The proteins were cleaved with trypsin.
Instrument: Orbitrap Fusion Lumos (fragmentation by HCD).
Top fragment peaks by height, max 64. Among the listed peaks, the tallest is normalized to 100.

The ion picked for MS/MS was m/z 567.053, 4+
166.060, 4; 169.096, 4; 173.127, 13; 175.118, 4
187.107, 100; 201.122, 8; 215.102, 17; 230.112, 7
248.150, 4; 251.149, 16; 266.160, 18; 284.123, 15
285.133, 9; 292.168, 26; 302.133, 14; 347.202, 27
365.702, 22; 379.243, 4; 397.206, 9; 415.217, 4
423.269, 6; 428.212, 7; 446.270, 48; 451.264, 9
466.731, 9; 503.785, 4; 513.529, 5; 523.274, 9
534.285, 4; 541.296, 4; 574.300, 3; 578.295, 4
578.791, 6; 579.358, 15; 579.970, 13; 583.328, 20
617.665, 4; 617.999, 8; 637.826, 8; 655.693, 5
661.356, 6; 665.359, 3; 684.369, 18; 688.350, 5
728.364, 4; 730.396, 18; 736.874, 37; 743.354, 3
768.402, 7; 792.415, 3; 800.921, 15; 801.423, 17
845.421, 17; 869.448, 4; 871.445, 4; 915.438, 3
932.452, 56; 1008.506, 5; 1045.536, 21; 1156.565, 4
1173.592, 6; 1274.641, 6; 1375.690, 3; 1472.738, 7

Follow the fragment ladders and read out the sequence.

The precursor at m/z 567.053, charge 4+, has a neutral mass of 2264.183 Da.

Starting from water plus a proton (19.018), the y series reads from the C-terminus:
y1 175.118: +156.100 = R
y3 347.202: +172.084 = a gap consistent with A + T
y4 446.270: +99.068 = V
y5 583.328: +137.058 = H
y6 730.396: +147.068 = F
y7 845.421: +115.025 = D
y8 932.452: +87.031 = S
y9 1045.536: +113.084 = L/I
y10 1173.592: +128.056 = Q
y11 1274.641: +101.049 = T
y12 1375.690: +101.049 = T
y13 1472.738: +97.048 = P
From the final y ion to the whole peptide (MH+): 792.45 = a gap, left open

b series (read from the N-terminus; start 1.007, a proton):
b2 215.102: +214.095 = a gap consistent with D + V
b3 302.133: +87.031 = S
b4 415.217: +113.084 = L/I
b6 665.359: +250.142 = a gap consistent with H + L/I

Between the cleavages of b 665.359 and y 1472.738, by the precursor mass: 128.10 = K

These steps get as far as {214.095}SL{250.142}KPTTQLSDFHV{172.084}R, leaving the gaps open. Any L could be I.

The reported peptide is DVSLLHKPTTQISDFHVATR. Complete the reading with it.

214.095 Da is DV, whose residues add up to 214.095.
250.142 Da is LH, whose residues add up to 250.143.
172.084 Da is AT, whose residues add up to 172.085.
Whole peptide: calculated 2264.191 Da, measured 2264.183.

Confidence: 99%
Ions assigned:
mz,ion
173.13,int(SL-CO)
175.12,y1
187.11,a2
201.12,int(SL)
215.10,b2
230.11,int(TQ)
251.15,int(LH)
266.16,int(HK)
284.12,b3-H2O
285.13,int(FH)
292.17,y5++
302.13,b3
347.20,y3
365.70,y6++
379.24,int(LHK)
397.21,b4-H2O
415.22,b4
428.21,int(PTTQ)
446.27,y4
451.26,int(SLLH)
466.73,y8++
513.53,y18++++
523.27,y9++
534.29,y14+++
541.30,int(PTTQI)
578.30,y10-H2O++
578.79,y10-NH3++
579.97,y15+++
583.33,y5
617.67,y16+++
618.00,y16+++ 13C
637.83,y11++
665.36,b6
684.37,y18+++
688.35,y12++
728.36,y13-NH3++
730.40,y6
736.87,y13++
768.40,b14++
792.42,y14-NH3++
800.92,y14++
801.42,y14++ 13C
845.42,y7
869.45,y15++
932.45,y8
1045.54,y9
1156.57,y10-NH3
1173.59,y10
1274.64,y11
1375.69,y12
1472.74,y13